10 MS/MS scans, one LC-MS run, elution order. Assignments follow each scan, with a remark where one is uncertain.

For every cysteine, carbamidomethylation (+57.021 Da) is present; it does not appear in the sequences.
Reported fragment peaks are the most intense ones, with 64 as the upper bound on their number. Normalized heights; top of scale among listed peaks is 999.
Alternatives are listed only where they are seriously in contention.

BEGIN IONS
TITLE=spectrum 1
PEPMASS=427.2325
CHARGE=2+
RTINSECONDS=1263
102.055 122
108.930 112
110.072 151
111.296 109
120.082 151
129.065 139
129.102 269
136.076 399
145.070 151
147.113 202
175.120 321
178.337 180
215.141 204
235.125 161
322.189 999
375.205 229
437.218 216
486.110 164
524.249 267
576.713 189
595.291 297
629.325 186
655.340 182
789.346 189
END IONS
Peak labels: no assignments
What it could be: unidentified

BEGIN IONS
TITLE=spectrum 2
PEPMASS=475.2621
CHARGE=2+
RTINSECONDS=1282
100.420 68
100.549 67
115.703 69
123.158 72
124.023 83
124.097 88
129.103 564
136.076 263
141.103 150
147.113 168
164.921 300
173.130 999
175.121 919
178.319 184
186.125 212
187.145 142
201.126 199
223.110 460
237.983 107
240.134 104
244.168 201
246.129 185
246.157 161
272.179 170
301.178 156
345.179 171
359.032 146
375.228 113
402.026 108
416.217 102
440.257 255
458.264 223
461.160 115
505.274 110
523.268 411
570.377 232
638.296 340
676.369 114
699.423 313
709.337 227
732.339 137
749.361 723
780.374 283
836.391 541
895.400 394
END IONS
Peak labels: no assignments
What it could be: unidentified

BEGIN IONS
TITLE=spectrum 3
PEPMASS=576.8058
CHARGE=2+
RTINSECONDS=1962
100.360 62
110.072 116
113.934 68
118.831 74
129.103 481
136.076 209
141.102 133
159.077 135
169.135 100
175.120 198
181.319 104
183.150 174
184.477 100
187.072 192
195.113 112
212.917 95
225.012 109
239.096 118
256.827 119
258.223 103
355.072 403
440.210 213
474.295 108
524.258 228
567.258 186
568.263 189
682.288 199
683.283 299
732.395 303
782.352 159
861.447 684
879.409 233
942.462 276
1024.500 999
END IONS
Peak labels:
ion	m/z
y1 +R	175.120
y4 +VSL	474.295
y6 +EE	732.395
y7 +E	861.447
y8 +Y	1024.500
immonium Y	136.076
What it could be: {"KYEEEVSLR": "high"}
Mods: none
Precursor mass error: +12.8 ppm

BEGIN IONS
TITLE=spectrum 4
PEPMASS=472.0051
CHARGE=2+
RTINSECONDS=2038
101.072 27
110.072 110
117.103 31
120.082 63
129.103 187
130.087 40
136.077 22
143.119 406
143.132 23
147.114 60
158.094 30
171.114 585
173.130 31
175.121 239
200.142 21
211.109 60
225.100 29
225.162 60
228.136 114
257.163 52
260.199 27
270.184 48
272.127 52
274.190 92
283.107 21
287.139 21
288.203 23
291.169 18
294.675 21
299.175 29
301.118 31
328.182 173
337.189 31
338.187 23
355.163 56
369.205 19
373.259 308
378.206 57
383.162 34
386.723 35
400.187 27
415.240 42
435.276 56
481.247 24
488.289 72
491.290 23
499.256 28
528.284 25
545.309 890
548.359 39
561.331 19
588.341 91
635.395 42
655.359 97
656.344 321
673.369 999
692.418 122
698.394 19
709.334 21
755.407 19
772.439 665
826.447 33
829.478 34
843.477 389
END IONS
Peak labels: no assignments
What it could be: unknown

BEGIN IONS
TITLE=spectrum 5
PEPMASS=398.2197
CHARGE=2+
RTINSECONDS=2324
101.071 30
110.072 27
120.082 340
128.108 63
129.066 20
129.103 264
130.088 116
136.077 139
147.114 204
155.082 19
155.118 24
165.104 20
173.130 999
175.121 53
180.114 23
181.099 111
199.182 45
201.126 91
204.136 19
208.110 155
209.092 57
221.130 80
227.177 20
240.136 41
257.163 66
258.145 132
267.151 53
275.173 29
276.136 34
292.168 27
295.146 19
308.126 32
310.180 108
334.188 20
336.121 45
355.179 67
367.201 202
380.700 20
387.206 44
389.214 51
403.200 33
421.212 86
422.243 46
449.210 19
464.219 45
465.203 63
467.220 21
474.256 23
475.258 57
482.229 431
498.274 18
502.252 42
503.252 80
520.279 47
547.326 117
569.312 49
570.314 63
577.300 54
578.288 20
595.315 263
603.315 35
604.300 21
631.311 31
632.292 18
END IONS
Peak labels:
ion	m/z
y1 +K	147.114
y2 +G	204.136
y3 +Y	367.201
y4 +D	482.229
y5 +L	595.315
b2 +LS	201.126
y1-18	129.103
y1-17	130.088
y4-18	464.219
y4-17	465.203
y5-18	577.300
y5-17	578.288
b6-18	631.311
a2	173.130
precursor-18^2	389.214
int. DYG	336.121
int. LDYG	449.210
immonium Y	136.077
What it could be: {"LSLDYGK": "moderate"}

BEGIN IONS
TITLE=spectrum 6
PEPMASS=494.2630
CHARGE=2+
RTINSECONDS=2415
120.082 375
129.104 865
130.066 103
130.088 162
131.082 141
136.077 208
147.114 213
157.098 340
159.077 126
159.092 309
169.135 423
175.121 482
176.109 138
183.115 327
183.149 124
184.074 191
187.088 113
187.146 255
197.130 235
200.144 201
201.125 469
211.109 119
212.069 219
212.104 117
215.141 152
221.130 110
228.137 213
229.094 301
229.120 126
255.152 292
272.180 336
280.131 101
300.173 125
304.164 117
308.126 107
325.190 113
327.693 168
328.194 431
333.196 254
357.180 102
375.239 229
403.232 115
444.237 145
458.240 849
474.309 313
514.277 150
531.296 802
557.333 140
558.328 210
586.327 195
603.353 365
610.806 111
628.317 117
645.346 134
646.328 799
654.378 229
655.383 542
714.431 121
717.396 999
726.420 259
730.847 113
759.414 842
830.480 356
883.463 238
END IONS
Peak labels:
ion	m/z
y1 +R	175.121
y2 +E	304.164
y3 +V	403.232
y4 +Q	531.296
y5 +D	646.328
y6 +L	759.414
b2 +EV	229.120
y4-17	514.277
y5-18	628.317
b2-18	211.109
a2	201.125
int. LDQ	357.180
What it could be: {"EVLDQVER": "high"}
Mods: none
Precursor mass error: +8.3 ppm

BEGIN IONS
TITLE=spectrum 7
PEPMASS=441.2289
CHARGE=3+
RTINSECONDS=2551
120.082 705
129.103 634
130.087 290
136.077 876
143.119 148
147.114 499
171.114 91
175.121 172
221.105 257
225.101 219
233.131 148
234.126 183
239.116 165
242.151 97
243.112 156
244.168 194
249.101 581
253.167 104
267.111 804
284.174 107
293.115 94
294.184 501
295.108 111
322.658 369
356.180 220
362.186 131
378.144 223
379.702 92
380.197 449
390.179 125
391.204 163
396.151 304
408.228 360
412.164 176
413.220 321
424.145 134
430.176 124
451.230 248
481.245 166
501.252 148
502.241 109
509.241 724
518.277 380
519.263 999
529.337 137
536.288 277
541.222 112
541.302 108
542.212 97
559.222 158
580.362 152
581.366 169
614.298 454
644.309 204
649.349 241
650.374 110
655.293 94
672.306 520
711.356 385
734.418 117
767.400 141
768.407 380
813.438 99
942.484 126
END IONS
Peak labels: no assignments
What it could be: unidentified

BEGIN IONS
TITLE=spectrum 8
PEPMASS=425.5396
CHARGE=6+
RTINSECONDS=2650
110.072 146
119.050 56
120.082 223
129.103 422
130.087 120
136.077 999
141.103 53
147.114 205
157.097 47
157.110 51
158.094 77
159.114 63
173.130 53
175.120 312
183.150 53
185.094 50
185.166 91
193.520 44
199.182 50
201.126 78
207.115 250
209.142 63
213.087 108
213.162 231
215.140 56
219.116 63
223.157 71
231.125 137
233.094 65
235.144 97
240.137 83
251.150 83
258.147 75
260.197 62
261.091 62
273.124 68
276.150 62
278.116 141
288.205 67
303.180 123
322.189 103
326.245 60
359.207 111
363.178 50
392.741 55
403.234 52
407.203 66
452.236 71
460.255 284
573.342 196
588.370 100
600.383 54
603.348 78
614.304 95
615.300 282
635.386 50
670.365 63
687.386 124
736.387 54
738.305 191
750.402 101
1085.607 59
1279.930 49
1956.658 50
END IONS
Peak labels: no assignments
What it could be: none found

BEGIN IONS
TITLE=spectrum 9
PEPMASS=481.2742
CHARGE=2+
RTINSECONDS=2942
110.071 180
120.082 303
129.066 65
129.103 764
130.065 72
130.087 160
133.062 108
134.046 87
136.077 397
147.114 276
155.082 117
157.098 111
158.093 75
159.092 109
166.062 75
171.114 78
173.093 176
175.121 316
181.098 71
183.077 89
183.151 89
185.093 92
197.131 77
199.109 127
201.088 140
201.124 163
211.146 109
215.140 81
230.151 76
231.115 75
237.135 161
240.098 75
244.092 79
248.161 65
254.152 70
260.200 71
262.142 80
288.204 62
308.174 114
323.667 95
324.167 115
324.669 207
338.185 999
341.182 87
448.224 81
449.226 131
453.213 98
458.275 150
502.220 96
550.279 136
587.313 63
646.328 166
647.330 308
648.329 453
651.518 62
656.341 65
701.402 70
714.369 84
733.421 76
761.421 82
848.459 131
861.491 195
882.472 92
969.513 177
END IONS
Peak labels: no assignments
What it could be: unassigned

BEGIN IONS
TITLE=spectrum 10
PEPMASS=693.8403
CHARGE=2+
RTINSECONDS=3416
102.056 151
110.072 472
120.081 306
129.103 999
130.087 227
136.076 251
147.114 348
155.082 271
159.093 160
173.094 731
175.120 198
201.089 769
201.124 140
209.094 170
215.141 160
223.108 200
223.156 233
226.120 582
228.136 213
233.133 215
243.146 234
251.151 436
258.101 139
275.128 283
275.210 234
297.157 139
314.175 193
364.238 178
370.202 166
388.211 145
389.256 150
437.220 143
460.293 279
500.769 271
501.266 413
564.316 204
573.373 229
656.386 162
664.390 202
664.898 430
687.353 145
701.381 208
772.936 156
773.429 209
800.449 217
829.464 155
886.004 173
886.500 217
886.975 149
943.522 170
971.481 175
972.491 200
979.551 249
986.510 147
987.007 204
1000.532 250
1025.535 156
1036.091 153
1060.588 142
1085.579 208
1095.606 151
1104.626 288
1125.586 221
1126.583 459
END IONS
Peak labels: no assignments
What it could be: no confident match

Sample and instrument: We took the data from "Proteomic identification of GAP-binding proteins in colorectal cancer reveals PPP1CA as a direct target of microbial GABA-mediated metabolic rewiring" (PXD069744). Source organism: Homo sapiens. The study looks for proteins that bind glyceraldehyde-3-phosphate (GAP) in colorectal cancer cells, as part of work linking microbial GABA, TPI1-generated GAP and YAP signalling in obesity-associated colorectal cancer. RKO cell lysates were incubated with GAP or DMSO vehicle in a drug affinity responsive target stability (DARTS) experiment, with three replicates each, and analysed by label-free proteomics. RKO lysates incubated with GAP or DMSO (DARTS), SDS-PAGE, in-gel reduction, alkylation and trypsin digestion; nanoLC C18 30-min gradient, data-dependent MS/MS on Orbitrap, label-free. Digestion was done with trypsin. Spectra from Orbitrap Fusion Lumos, fragmentation method HCD.